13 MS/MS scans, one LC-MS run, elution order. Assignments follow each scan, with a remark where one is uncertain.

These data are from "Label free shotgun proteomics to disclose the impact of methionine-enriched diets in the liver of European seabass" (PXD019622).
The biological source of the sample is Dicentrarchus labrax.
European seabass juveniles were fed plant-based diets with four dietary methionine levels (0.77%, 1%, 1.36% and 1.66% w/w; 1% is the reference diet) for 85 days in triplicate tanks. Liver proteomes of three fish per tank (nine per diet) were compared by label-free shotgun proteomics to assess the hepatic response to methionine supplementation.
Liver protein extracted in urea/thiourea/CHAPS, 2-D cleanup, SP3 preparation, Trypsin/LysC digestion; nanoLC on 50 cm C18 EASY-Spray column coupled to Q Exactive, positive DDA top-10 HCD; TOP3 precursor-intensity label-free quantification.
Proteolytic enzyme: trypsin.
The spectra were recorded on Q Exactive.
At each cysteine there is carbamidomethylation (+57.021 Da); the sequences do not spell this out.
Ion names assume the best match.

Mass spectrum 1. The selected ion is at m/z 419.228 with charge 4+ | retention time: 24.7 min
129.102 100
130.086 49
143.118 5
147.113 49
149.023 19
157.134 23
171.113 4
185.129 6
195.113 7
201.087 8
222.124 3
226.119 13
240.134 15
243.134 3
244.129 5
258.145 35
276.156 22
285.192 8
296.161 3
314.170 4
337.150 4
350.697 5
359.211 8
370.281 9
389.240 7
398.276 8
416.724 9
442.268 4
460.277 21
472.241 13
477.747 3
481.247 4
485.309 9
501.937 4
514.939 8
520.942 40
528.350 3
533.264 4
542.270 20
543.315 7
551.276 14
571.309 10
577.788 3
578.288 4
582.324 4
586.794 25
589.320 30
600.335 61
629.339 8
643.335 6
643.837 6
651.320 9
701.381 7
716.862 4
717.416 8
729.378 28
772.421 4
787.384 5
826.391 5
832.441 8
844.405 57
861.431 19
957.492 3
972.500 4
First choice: none found
Precursor neutral mass: 1672.883 Da

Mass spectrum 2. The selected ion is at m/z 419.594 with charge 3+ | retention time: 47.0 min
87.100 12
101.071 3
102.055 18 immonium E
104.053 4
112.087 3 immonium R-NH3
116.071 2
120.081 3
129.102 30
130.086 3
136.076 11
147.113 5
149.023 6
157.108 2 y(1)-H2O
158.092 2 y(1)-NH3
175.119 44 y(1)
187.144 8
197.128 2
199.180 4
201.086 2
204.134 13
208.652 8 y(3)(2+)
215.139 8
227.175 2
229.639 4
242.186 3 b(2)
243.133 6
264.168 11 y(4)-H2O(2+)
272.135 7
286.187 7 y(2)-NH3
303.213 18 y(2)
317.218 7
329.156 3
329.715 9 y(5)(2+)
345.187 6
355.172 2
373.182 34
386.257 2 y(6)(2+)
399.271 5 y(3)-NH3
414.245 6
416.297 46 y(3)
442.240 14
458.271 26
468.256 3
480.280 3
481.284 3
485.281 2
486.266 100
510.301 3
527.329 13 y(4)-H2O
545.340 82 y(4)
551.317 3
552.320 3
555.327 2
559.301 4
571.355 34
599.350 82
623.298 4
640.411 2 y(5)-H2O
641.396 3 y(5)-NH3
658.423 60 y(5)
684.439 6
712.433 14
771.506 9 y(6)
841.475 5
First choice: LKNELLEIKR with an M+1 precursor, strong, 90%
Calculated monoisotopic mass: 1254.7660 Da
Bond coverage: 7 of 9
Precursor neutral mass: 1255.760 Da (M+1 peak)

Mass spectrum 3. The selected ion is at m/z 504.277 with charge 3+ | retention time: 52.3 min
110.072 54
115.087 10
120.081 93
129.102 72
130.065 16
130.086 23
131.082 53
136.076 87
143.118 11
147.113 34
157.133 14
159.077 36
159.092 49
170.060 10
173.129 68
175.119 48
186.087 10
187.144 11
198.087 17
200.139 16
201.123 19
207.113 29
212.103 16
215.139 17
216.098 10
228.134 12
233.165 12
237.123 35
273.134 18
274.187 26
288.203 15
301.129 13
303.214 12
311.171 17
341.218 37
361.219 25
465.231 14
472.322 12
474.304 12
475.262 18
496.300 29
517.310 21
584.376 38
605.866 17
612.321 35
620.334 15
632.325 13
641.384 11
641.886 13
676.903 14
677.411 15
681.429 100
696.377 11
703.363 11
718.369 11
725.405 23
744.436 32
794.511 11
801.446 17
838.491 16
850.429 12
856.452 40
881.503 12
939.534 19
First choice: unknown
Precursor neutral mass: 1509.809 Da

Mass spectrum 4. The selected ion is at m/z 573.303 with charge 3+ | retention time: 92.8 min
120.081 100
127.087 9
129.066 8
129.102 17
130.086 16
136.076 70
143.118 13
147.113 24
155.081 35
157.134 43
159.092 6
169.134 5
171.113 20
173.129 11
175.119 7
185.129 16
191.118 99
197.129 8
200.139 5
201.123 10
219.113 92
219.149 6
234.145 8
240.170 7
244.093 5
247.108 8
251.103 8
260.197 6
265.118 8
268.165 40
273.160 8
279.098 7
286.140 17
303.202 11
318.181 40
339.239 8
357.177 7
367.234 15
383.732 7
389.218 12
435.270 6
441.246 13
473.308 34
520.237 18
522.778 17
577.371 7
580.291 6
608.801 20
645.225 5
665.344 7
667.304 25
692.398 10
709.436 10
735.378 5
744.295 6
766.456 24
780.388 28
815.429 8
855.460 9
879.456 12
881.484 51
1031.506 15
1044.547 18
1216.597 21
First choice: none found
Precursor neutral mass: 1716.887 Da

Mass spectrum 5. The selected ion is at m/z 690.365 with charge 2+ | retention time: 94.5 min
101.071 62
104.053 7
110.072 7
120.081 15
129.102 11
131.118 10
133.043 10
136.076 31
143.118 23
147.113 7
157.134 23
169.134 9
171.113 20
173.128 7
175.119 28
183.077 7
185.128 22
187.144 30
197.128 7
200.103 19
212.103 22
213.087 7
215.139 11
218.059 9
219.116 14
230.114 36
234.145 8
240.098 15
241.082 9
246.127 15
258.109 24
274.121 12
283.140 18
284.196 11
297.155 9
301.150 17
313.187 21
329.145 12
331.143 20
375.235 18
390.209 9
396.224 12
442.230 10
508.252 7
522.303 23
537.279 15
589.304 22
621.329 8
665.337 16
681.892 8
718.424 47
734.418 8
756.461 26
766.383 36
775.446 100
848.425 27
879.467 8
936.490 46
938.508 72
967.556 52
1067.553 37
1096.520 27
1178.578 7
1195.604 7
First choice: not identified
Precursor neutral mass: 1378.715 Da

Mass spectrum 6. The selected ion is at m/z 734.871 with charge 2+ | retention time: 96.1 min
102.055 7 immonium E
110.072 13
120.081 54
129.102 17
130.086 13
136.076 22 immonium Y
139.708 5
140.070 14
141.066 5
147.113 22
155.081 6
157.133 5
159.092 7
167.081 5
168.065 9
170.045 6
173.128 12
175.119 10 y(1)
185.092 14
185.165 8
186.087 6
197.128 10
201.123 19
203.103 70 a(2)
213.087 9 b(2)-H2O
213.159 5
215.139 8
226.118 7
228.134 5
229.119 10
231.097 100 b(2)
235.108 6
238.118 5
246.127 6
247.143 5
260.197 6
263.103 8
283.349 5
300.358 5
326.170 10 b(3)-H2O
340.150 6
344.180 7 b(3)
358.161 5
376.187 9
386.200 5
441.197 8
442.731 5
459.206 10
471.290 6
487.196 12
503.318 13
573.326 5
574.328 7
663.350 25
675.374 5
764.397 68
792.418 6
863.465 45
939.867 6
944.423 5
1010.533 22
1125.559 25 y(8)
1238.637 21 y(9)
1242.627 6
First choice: TELQERRM(ox)AYR, very weak, 30%
Precursor neutral mass: 1467.727 Da

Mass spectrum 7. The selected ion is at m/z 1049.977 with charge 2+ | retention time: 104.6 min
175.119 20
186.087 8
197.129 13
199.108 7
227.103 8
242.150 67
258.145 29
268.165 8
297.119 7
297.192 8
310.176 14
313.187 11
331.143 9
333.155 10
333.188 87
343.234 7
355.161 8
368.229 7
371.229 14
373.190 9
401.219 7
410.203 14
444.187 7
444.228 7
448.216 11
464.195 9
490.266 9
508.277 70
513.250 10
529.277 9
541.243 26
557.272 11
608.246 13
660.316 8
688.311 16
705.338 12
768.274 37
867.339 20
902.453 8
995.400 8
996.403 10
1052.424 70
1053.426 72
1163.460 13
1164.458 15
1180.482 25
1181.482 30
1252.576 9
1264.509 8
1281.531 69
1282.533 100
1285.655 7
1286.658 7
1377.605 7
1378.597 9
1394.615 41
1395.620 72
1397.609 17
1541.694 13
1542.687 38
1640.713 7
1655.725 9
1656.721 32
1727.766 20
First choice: not identified
Precursor neutral mass: 2097.939 Da

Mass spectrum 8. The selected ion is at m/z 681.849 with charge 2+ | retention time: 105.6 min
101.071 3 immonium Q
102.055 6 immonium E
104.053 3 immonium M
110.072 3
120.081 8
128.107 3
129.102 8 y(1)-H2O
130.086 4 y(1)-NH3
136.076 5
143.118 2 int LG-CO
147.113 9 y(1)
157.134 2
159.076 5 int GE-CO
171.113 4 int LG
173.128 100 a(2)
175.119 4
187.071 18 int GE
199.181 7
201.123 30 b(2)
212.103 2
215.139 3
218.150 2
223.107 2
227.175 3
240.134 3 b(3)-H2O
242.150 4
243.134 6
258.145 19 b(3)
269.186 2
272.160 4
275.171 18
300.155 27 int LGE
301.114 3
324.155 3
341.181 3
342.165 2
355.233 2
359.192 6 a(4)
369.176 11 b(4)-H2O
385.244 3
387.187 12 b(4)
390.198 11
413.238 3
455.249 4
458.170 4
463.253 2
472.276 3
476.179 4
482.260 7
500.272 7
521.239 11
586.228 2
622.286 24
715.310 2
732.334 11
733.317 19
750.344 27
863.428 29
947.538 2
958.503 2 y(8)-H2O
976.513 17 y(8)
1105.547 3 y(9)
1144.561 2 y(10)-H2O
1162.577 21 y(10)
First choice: SLGEQKEALMEK, weak, 55%
Precursor neutral mass: 1361.683 Da

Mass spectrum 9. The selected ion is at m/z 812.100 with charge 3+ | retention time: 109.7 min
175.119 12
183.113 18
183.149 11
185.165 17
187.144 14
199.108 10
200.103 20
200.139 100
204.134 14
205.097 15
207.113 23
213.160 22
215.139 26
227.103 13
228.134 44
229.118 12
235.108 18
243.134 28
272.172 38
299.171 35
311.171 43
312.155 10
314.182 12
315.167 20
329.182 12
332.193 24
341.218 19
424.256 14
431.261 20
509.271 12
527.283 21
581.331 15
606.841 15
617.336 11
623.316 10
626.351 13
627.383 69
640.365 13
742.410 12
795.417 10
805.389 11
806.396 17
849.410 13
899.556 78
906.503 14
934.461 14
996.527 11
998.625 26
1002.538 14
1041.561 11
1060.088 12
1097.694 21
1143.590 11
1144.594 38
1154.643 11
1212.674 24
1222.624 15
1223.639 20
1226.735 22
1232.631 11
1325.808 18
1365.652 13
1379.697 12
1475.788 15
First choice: unidentified
Precursor neutral mass: 2433.278 Da
Part of the spectrum fits: QAVVEVVPSASALIIK/2 at m/z 812.49, with b(2) 200.103, b(3) 299.171, b(5) 527.283, b(6) 626.351, y(9) 899.556, y(10) 998.625, y(11) 1097.694, y(12) 1226.735, y(13) 1325.808

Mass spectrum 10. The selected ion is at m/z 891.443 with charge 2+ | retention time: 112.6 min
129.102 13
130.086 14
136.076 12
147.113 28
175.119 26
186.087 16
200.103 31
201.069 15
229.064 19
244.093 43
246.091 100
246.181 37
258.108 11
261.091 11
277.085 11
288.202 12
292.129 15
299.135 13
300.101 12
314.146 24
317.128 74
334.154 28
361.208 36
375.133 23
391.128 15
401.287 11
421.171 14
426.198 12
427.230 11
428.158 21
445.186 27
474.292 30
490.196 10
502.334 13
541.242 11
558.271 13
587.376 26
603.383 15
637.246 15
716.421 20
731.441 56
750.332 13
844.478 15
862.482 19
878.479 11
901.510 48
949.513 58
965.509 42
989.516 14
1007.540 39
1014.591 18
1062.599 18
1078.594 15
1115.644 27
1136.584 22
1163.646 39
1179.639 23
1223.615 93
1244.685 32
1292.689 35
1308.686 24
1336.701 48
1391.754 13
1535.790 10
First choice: none found
Precursor neutral mass: 1780.871 Da

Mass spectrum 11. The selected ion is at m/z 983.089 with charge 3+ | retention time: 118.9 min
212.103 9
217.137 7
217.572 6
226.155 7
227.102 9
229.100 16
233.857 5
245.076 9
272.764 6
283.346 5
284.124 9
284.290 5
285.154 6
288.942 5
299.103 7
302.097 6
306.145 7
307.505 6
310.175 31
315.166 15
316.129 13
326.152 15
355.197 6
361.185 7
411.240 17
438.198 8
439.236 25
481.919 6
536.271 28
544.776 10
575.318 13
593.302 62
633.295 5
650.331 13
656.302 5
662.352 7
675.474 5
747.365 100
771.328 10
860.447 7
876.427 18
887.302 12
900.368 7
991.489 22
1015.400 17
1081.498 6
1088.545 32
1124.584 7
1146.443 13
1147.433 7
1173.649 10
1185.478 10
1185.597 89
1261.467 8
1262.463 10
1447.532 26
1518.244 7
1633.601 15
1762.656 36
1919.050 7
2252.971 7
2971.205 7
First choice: unknown
Precursor neutral mass: 2946.245 Da

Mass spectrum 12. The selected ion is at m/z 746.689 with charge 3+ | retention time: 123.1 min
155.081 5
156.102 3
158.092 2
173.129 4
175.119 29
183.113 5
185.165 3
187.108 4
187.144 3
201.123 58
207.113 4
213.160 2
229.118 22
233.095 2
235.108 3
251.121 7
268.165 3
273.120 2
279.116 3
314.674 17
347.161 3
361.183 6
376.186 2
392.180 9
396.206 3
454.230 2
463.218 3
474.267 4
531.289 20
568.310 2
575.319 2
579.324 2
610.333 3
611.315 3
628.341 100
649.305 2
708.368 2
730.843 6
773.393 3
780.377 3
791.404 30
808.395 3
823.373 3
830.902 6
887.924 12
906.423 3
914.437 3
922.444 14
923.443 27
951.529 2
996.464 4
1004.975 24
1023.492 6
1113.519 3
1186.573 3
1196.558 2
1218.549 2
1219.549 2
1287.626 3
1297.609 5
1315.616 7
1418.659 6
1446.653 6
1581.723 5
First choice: unidentified
Precursor neutral mass: 2237.045 Da

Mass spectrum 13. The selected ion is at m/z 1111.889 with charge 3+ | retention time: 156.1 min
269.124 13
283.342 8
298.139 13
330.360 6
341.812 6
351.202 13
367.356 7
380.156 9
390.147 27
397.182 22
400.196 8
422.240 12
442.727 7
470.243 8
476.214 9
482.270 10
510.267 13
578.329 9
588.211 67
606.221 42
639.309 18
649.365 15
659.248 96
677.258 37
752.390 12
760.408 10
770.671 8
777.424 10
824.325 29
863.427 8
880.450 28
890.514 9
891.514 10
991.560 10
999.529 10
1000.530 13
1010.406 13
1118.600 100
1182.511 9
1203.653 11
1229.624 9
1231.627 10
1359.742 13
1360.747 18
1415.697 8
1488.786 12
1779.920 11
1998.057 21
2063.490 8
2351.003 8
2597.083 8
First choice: unidentified
Precursor neutral mass: 3332.645 Da